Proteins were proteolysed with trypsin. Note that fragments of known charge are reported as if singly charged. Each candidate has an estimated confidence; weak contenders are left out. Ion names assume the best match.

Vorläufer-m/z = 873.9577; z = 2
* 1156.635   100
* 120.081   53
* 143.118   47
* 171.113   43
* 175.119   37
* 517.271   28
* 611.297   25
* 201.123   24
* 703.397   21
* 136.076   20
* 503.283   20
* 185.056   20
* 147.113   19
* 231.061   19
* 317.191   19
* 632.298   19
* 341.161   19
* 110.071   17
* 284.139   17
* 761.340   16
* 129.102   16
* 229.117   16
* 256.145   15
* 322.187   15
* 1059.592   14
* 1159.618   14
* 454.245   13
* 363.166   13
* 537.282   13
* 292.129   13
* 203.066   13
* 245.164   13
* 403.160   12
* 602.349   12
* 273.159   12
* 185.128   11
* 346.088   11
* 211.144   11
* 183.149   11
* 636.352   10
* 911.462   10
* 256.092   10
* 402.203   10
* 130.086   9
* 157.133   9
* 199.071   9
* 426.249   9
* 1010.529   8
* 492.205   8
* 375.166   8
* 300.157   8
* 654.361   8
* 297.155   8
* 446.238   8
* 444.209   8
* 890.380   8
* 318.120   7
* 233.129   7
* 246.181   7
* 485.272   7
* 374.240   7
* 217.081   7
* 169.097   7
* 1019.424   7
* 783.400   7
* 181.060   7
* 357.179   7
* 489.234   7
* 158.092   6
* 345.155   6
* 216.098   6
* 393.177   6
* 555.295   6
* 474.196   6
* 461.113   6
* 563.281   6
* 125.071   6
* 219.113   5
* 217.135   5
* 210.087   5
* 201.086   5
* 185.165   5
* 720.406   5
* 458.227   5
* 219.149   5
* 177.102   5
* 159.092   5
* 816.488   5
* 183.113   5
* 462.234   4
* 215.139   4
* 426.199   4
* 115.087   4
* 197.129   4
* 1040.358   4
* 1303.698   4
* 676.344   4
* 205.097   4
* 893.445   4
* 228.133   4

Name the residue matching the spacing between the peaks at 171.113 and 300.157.
The gap equals 129.044 and corresponds to glutamate (E), which has a residue mass of 129.043.

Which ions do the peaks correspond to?
147.113 y1 +K, 246.181 y2 +V, 374.240 y3 +Q, 503.283 y4 +E, 602.349 y5 +V, 703.397 y6 +T, 816.488 y7 +L, 1059.592 y9 +WG, 1156.635 y10 +P, 1303.698 y11 +F, 171.113 b2 +AV, 300.157 b3 +E, 444.209 b5 +SG, 129.102 y1-H2O, 130.086 y1-NH3, 485.272 y4-H2O, 426.199 b5-H2O, 143.118 a2, 292.129 SGF internal, 341.161 PWG internal, 357.179 VEQ internal, 454.245 PWGL internal, 458.227 TVEQ internal, 555.295 PWGLT internal, 654.361 PWGLTV internal, 120.081 F immonium, 159.092 W immonium

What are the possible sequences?
AVESGFPWGLTVEQVK - 99%

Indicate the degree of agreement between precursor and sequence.
Theory gives m/z 873.9567; the error is then +1.2 ppm.

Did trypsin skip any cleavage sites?
None present.